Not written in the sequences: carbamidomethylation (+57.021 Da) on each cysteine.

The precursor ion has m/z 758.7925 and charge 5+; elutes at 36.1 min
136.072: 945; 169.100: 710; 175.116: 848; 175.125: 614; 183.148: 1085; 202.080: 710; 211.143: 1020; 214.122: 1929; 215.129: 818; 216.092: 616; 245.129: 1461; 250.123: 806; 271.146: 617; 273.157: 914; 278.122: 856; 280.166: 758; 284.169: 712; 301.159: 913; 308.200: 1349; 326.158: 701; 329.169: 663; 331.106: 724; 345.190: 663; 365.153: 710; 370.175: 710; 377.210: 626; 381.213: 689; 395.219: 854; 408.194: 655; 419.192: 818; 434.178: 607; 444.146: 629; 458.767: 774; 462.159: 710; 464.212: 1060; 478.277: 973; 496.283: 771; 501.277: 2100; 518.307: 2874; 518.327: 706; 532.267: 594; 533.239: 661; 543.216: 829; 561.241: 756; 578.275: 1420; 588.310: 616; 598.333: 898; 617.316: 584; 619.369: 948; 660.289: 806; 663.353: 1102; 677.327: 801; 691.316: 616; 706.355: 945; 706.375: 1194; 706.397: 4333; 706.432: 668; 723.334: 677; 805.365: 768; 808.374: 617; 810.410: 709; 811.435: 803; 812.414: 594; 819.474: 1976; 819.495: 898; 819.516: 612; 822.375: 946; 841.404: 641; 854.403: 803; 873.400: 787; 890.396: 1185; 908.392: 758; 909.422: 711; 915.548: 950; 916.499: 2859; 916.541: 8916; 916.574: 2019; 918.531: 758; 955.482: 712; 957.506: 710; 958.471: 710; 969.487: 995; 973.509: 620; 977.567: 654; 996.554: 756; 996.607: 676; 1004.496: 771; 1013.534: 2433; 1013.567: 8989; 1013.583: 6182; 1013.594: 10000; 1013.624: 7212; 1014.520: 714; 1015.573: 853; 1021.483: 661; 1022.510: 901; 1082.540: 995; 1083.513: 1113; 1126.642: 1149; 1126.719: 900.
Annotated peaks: 916.541 = y8+, 1013.583 = y9+, 706.397 = y6+, 518.307 = y4+, 501.277 = y4-NH3+, 819.474 = y7+, 214.122 = b2+, 308.200 = int(LPP), 890.396 = b10-H2O+, 1126.642 = y10+, 464.212 = b4+, 969.487 = b20-H2O++, 619.369 = y5+, 175.116 = y1+, 660.289 = b7-NH3+, 677.327 = b7+, 458.767 = y8++, 561.241 = b6-NH3+, 996.554 = y9-NH3+, 345.190 = y6-NH3++, 1021.483 = b11+
Best hit: VNYSGGVSSGLIGATNLNHNFNCSTVLPPLSTPFVR
Estimated confidence: 90%
Not ruled out: -
Modified residues: only the fixed ones
Chemical formula: C167H261N47O52S
Monoisotopic mass: 3788.8944 Da
Precursor mass error: +8.3 ppm
Share of listed intensity explained: 31%
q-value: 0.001

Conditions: The sample under study is from Bacillus thuringiensis. Recorded for this sample: strain: CT-43. The protein sample was treated with trypsin for digestion.